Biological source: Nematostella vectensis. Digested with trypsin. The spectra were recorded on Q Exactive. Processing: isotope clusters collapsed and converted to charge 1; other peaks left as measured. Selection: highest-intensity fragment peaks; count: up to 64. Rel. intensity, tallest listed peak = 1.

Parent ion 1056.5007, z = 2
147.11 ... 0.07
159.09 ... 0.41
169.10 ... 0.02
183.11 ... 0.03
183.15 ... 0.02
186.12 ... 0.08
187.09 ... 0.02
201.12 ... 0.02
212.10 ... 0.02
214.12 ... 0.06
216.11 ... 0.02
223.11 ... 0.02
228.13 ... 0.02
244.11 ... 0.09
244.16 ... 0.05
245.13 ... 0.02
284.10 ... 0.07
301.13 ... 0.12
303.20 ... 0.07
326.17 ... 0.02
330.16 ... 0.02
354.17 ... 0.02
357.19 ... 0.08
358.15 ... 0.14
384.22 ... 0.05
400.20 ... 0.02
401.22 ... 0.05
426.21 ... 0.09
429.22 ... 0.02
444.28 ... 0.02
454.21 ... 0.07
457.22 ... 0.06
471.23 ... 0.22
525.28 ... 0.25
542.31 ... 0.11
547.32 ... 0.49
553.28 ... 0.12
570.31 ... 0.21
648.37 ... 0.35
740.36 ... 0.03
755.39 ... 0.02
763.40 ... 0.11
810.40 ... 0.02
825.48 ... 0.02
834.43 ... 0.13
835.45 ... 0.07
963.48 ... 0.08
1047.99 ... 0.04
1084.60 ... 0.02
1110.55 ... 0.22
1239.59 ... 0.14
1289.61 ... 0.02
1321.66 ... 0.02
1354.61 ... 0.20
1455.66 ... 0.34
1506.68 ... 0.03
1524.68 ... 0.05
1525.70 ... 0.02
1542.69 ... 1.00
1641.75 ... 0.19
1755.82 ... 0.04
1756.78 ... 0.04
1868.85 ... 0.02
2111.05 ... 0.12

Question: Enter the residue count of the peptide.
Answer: Its length is 19 residues.

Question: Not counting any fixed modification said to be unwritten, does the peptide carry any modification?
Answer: Modifications to report: none.

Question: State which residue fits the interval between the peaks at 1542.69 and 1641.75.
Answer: The separation is 99.06, consistent with valine (V) at residue mass 99.07.

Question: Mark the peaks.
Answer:
147.11	y1
303.20	y3
547.32	y5
648.37	y6
763.40	y7
834.43	y8
963.48	y9
1110.55	y10
1239.59	y11
1354.61	y12
1455.66	y13
1542.69	y14
1641.75	y15
1755.82	y16
357.19	b3
471.23	b4
570.31	b5
1524.68	y14-H2O
454.21	b4-NH3
553.28	b5-NH3
740.36	b7-H2O
542.31	a5
1047.99	precursor-NH3++
186.12	NV-CO internal
214.12	NV internal
216.11	GW-CO internal
244.11	GW internal
245.13	PF internal
301.13	WN internal
358.15	GWN internal
400.20	WNV internal
401.22	PFGV internal
457.22	GWNV internal
159.09	imm W

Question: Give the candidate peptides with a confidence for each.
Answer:
- LGWNVSTDEFEADTPFGVK	confident, 99%

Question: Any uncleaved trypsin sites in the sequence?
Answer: None were missed.